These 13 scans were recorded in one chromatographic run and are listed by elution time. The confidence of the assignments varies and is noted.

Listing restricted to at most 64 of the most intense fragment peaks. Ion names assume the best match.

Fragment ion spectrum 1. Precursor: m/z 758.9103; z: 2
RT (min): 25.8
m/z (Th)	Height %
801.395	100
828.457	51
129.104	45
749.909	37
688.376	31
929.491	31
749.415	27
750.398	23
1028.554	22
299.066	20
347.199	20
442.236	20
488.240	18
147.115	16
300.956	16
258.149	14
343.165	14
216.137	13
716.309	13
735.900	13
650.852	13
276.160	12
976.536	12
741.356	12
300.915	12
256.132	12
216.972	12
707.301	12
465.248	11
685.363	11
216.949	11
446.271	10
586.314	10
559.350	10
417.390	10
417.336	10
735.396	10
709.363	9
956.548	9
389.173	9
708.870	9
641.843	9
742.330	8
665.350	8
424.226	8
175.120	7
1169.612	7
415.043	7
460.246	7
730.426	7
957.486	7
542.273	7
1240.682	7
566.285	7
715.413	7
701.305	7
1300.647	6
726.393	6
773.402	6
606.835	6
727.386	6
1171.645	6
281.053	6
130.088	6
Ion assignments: y1-H2O 129.104, y1-NH3 130.088, y1 147.115, b2 216.137, y2-H2O 258.149, y2 276.160, y3 347.199, y4 446.271, b5-H2O 542.273, y5 559.350, y11(2+) 586.314, y12-H2O(2+) 641.843, y12(2+) 650.852, b13(2+) 685.363, b6 688.376, prec-H2O(2+) 749.415, prec-NH3(2+) 749.909, y8 828.457, y9 956.548, b9 957.486, b11 1169.612, y11 1171.645, b12 1240.682
Best candidate: SKENTKPGDIVAEK isolated at M+1
Estimated confidence: 90%
Calculated monoisotopic mass: 1514.7940 Da | Bonds covered: 9 of 13 | Order not shown by the fragments: S1-K2, N4-T5, P7-D9

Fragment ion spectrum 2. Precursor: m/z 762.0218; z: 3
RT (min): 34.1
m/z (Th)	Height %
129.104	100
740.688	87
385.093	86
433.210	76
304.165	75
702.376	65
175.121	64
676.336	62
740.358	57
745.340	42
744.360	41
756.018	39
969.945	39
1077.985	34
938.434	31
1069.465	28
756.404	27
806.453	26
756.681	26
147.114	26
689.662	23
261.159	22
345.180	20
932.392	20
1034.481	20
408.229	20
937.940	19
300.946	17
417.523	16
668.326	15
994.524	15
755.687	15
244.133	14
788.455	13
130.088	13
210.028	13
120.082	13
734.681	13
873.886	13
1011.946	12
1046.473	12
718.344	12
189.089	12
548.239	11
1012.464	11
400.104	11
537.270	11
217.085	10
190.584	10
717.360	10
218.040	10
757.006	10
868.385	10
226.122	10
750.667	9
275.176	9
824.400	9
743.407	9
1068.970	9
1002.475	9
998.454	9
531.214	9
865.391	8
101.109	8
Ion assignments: a1 101.109, F immonium 120.082, y1-H2O 129.104, y1-NH3 130.088, y1 147.114, y2-NH3 244.133, y2 261.159, b3 345.180, y3 408.229, b9(2+) 531.214, y4 537.270, y11(2+) 676.336, prec-H2O(3+) 755.687, prec-NH3(3+) 756.018, y7 824.400, b15-NH3(2+) 865.391, b8-CH4SO 868.385, b15(2+) 873.886, b8 932.392, y16-CH4SO(2+) 937.940, y16-CH4SO(2+) isotope 938.434, y16(2+) 969.945, b17(2+) 1011.946, b18(2+) 1068.970, y18-NH3(2+) 1069.465, y18(2+) 1077.985
Best candidate: KSEPNM(+15.99)NDERELSAEEFNK isolated at M+1
Estimated confidence: 90%
Calculated monoisotopic mass: 2282.0121 Da | Bonds covered: 9 of 18 | Order not shown by the fragments: S2-E3, P4-D8, R10-L12, S13-E15

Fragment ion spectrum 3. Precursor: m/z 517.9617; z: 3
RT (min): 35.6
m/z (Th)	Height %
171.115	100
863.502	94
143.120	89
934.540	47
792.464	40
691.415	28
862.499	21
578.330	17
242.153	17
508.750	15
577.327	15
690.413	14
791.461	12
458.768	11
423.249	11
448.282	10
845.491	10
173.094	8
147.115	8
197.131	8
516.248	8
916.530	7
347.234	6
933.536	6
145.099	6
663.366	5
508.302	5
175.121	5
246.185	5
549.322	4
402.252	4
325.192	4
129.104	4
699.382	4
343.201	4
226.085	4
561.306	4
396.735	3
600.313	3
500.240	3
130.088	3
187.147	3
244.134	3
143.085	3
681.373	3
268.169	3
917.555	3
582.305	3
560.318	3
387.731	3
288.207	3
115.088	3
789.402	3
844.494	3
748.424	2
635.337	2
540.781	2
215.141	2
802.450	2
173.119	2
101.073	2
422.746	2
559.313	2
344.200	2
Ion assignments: y1 175.121, y2 288.207, y3 402.252, y4 549.322, y5 663.366, y6 791.461, y6 isotope 792.464
Best candidate: YLPEIGSKNFNLR isolated at M+1
Estimated confidence: 40%
Lower-ranked matches: QQHAVAIIQGAAGTGK isolated at M+2, probability 25%; another sequence or form, probability 35%

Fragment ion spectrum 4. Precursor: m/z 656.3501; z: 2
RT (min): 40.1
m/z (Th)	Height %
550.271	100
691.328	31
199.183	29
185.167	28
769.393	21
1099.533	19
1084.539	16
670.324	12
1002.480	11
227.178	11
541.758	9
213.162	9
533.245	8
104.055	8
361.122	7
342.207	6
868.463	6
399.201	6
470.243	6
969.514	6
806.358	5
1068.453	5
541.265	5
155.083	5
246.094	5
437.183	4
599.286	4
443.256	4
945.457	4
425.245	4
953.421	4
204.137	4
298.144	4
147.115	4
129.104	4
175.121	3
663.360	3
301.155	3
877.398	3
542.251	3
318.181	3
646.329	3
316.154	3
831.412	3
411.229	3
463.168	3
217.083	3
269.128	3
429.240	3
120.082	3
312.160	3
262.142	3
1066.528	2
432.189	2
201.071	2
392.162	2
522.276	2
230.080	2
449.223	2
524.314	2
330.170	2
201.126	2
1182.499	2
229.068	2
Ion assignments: M immonium 104.055, y1-H2O 129.104, y1 147.115, internal PG 155.083, a2 185.167, internal MN(-17.03)-CO 201.071, y2 204.137, b2 213.162, internal MN(-17.03) 229.068, internal PGN 269.128, y3 301.155, y5 533.245, y11-H2O(2+) 541.265, y11-NH3(2+) 541.758, y11(2+) 550.271, y6 646.329, y8 831.412, y9 945.457, y10 1002.480, y11 1099.533
Best candidate: LVPGNGQITMN(-17.03)GK
Estimated confidence: 40%
Lower-ranked matches: another sequence or form, probability 60%

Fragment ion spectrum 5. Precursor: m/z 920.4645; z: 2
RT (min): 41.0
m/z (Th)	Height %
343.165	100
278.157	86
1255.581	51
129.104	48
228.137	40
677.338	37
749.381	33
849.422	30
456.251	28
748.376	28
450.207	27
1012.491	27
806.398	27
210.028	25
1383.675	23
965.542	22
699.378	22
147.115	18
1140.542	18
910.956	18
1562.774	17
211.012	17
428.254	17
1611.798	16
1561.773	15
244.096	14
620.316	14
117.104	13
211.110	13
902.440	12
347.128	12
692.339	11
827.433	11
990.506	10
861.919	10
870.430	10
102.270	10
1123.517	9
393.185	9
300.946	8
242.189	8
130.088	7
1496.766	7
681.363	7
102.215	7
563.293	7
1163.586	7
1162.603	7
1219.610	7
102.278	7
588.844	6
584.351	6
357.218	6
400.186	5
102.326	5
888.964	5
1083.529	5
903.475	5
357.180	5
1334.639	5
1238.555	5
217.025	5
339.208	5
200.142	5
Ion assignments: y1-H2O 129.104, y1-NH3 130.088, y1 147.115, a2 200.142, b2-NH3 211.110, b2 228.137, internal LK 242.189, internal QD 244.096, y2 278.157, b3 343.165, internal QDL 357.180, internal DLK 357.218, y3 393.185, a4 428.254, y4 450.207, b4 456.251, y5 563.293, b5 584.351, y6 620.316, y7 677.338, b6-H2O 681.363, y13(2+) 692.339, b6 699.378, y8 748.376, y8 isotope 749.381, y15(2+) 806.398, b7 827.433, y9 849.422, y16-NH3(2+) 861.919, y16(2+) 870.430, prec-H2O(2+) 910.956, b8 990.506, y10 1012.491, y11-NH3 1123.517, y11 1140.542, b11 1219.610, y12-NH3 1238.555, y12 1255.581, y13 1383.675, y14 1496.766, b15 1561.773, b15 isotope 1562.774, y15 1611.798
Best candidate: VQDLKDQYTAGGLGDMK isolated at M+1
Estimated confidence: 99%
Calculated monoisotopic mass: 1837.8880 Da | Bonds covered: 16 of 16 | Order not shown by the fragments: none

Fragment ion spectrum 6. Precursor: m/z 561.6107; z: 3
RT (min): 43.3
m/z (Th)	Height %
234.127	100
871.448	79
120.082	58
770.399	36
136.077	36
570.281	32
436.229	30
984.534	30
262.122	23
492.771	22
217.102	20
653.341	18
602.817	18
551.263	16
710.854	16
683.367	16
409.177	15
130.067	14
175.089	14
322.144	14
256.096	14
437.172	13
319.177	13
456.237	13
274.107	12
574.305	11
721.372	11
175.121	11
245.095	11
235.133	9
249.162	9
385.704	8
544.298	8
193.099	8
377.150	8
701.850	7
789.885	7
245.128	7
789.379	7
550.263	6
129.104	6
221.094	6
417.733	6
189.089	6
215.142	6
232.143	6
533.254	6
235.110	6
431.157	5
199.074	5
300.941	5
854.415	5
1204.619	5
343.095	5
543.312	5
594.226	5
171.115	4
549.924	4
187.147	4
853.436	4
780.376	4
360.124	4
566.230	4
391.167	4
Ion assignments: F immonium 120.082, Y immonium 136.077, y1 175.121, internal IT-CO 187.147, internal TS 189.089, internal GY-CO 193.099, internal IT 215.142, internal GY 221.094, y2 232.143, a2 234.127, b2-NH3 245.095, internal DTG-H2O 256.096, b2 262.122, internal DTG 274.107, y3 319.177, internal TGY 322.144, b3-NH3 360.124, b3 377.150, y7(2+) 385.704, y8(2+) 436.229, internal DTGY 437.172, y4 456.237, y9(2+) 492.771, y5 570.281, y10(2+) 574.305, y11(2+) 602.817, y12(2+) 653.341, y6 683.367, y13-H2O(2+) 701.850, y13(2+) 710.854, y7 770.399, y8-H2O 853.436, y8-NH3 854.415, y8 871.448, y9 984.534, y11 1204.619
Best candidate: NFDTGYITSINHSGR isolated at M+1
Estimated confidence: 99%
Calculated monoisotopic mass: 1680.7856 Da | Bonds covered: 13 of 14 | Order not shown by the fragments: N1-F2

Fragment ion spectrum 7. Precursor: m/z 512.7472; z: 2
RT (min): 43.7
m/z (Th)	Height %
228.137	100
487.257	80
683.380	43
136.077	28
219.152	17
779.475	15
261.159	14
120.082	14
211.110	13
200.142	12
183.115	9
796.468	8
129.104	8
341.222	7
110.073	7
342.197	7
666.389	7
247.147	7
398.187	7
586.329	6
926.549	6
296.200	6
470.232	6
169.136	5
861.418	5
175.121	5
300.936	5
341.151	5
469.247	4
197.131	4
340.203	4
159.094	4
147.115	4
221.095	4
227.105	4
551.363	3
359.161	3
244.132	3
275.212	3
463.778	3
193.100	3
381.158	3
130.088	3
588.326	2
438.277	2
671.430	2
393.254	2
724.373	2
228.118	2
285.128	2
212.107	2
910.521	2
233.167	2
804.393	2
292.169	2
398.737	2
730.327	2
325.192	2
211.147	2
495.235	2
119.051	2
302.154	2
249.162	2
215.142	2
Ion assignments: H immonium 110.073, F immonium 120.082, Y immonium 136.077, a2 193.100, b2 221.095, y4(2+) 244.132, y3 340.203, y4 487.257, y5 588.326, y7 804.393, y8 861.418
Best candidate: YGSETFHAL
Estimated confidence: 85%
Lower-ranked matches: another sequence or form, probability 15%
Calculated monoisotopic mass: 1023.4662 Da | Bonds covered: 5 of 8 | Order not shown by the fragments: S3-E4, H7-L9

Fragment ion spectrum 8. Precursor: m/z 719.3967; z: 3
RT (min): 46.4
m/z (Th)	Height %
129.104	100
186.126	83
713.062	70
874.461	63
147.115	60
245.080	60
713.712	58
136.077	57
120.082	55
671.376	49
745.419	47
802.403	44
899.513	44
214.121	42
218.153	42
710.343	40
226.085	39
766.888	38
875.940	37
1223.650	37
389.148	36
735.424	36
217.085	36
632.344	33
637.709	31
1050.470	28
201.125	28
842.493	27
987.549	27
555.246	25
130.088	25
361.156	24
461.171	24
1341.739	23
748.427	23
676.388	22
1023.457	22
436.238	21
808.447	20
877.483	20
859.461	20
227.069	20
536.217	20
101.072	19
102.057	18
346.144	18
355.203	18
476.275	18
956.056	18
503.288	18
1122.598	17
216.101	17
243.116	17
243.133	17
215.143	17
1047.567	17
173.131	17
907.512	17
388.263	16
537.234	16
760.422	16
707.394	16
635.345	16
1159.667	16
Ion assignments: Q immonium 101.072, a1 102.057, y1-H2O 129.104, y1-NH3 130.088, y1 147.115, a2 217.085, b2-H2O 227.069, b2 245.080, internal KPE 355.203, y3 388.263, y4 503.288, b5-H2O 555.246, y16(3+) 637.709, y11(2+) 671.376, prec-H2O(3+) 713.062, y12(2+) 735.424, y6 745.419, y14(2+) 842.493, y7 874.461, y15(2+) 899.513, y16(2+) 956.056, y8 987.549, y11 1341.739
Best candidate: EDLNTLKPEKIELEDQLK isolated at M+1
Estimated confidence: 99%
Calculated monoisotopic mass: 2154.1420 Da | Bonds covered: 11 of 17 | Order not shown by the fragments: E1-D2, T5-L6, P8-K10, L13-E14, Q16-L17

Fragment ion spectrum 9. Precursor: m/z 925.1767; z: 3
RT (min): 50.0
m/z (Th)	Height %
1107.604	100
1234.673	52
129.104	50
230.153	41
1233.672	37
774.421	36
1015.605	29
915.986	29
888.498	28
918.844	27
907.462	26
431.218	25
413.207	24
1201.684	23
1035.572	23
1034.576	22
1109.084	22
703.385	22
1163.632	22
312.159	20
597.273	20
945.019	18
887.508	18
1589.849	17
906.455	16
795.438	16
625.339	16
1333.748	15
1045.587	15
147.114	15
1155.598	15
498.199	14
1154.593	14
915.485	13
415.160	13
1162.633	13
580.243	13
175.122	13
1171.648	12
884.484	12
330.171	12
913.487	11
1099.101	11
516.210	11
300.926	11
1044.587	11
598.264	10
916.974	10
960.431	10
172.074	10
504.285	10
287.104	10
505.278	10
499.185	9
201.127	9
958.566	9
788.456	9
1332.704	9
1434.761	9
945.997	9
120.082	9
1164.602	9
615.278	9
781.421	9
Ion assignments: y1 175.122, internal DGN 287.104, b3-H2O 312.159, b3 330.171, b4-H2O 413.207, b4 431.218, internal PIDGNK 625.339, y14(2+) 795.438, b8 884.484, prec-H2O(3+) 918.844, y17(2+) 945.019, y9 958.566, y10 1015.605, y20-NH3(2+) 1099.101, y20(2+) 1107.604, b21-NH3(2+) 1155.598, y21-H2O(2+) 1162.633, y21(2+) 1171.648, y11 1201.684, y14 1589.849
Best candidate: ESLTKPIDGNKPYQWGGLQTITVAR isolated at M+1
Estimated confidence: 90%
Calculated monoisotopic mass: 2771.4606 Da | Bonds covered: 9 of 24 | Order not shown by the fragments: E1-L3, P6-D8, G9-K11, P12-Q14, G17-A24

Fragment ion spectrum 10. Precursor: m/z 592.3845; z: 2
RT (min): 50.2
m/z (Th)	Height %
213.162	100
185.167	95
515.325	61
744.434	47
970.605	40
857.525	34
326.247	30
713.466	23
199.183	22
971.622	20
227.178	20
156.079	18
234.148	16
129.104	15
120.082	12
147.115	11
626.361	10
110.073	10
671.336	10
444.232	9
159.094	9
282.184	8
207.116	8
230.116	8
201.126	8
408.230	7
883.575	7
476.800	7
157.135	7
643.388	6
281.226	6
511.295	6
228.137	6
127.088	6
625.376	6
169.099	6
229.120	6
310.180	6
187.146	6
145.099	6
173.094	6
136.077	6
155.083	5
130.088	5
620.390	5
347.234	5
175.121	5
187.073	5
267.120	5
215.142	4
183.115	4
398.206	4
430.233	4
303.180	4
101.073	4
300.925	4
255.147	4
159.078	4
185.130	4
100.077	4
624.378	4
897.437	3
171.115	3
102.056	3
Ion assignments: Q immonium 101.073, y1-H2O 129.104, y1-NH3 130.088, y1 147.115, internal AI-CO 157.135, internal PA 169.099, internal IS-H2O 183.115, internal AI 185.130, a2 185.167, internal LT-CO 187.146, internal LL-CO 199.183, internal IS 201.126, b2 213.162, internal LT 215.142, internal LL 227.178, internal TQ 230.116, y2 234.148, internal PAI 282.184, b3 326.247, y3 347.234, internal TQPA 398.206, y9-H2O(2+) 476.800, y5 515.325, y6-H2O 625.376, y6-NH3 626.361, y6 643.388, y7 744.434, y8 857.525, y9 970.605
Best candidate: VLLLTQPAISK isolated at M+1
Estimated confidence: 99%
Calculated monoisotopic mass: 1181.7384 Da | Bonds covered: 8 of 10 | Order not shown by the fragments: V1-L2, P7-A8

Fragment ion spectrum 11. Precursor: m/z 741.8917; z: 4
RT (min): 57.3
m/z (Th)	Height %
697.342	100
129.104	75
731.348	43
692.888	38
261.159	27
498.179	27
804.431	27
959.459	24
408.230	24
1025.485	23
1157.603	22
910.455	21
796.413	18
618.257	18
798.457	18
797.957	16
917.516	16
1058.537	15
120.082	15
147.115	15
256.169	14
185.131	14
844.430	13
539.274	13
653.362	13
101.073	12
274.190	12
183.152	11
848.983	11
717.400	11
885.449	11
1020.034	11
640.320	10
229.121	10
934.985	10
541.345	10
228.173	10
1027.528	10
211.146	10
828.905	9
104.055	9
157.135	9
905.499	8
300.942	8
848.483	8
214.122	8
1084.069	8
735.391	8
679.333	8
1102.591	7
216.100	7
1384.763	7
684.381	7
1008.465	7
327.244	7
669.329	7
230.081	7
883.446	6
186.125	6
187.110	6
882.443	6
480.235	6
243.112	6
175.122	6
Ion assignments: Q immonium 101.073, M immonium 104.055, F immonium 120.082, y1-H2O 129.104, y1 147.115, internal PI-CO 183.152, internal NV-CO 186.125, internal PI 211.146, internal NV 214.122, internal TN 216.100, internal VK 228.173, internal DI 229.121, internal DN 230.081, internal NQ 243.112, y2 261.159, internal VVK 327.244, y3 408.230, b9(2+) 480.235, y4 539.274, b6 618.257, y5 640.320, internal PITNQD 669.329, y6-H2O 679.333, b13(2+) 692.888, y6 697.342, b7 731.348, y7 796.413, b15(2+) 797.957, b15(2+) isotope 798.457, b8 844.430, b16(2+) 848.483, b16(2+) isotope 848.983, b17(2+) 905.499, y8 910.455, b9 959.459, y9-NH3 1008.465, y9 1025.485, b10 1058.537, b20(2+) 1084.069, b11 1157.603, b13 1384.763
Best candidate: KMDAGDIIDVVKVPITNQDNVGTMFNK isolated at M+2
Estimated confidence: 99%
Calculated monoisotopic mass: 2961.4940 Da | Bonds covered: 19 of 26 | Order not shown by the fragments: K1-D6, K12-V13, P14-I15

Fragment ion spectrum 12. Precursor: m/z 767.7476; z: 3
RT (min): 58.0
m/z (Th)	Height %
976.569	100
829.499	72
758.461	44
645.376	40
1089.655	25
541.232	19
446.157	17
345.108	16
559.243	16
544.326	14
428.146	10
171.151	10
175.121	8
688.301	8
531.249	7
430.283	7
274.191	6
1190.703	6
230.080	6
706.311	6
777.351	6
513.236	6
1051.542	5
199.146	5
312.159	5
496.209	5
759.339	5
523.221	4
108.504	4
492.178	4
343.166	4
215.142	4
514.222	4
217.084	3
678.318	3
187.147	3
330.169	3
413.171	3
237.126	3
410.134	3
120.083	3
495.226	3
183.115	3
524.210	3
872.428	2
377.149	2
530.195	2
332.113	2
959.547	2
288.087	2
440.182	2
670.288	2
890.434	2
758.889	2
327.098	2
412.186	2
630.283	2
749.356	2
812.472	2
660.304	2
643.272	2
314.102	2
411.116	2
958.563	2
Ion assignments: no assignments
Best candidate: no reliable match

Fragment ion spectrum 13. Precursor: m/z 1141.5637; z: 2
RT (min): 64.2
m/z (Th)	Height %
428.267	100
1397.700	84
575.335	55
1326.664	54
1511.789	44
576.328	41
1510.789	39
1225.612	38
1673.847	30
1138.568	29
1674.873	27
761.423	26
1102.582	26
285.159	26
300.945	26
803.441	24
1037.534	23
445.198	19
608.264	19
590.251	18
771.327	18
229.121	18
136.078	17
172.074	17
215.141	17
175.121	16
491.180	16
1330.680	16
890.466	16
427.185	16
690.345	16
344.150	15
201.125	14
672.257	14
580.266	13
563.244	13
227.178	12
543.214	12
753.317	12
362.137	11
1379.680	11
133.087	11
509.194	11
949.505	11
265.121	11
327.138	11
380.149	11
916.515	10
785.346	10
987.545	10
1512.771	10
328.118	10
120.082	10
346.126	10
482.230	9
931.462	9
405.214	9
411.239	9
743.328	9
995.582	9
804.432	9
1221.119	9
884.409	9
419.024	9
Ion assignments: F immonium 120.082, Y immonium 136.078, y1 175.121, a2 201.125, b2 229.121, internal TY 265.121, internal YY 327.138, internal EDT-H2O 328.118, b3 344.150, internal EDT 346.126, internal DTY-H2O 362.137, internal DTY 380.149, y4-NH3 411.239, b4-H2O 427.185, y4 428.267, b4 445.198, internal EDTY 509.194, internal DTYY 543.214, y5 575.335, a5 580.266, b5-H2O 590.251, b5 608.264, y12-H2O(2+) 690.345, a6 743.328, b6-H2O 753.317, y6 761.423, b6 771.327, b7 884.409, y7 890.466, y8 1037.534, y10 1225.612, y11 1326.664, y12-H2O 1379.680, y12 1397.700, y13 1510.789, y13 isotope 1511.789, y14 1673.847
Best candidate: VEDTYYIATSTFEWFPGVR isolated at M+1
Estimated confidence: 99%
Calculated monoisotopic mass: 2280.0739 Da | Bonds covered: 14 of 18 | Order not shown by the fragments: V1-E2, S10-T11, P16-V18

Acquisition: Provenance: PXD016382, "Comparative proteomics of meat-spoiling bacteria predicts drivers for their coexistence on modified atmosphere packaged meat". Sample conditions: material: bacterial cells; medium: meat simulation medium; time: exponential growth phase. Digest: trypsin. Measured on Q Exactive HF-X (HCD).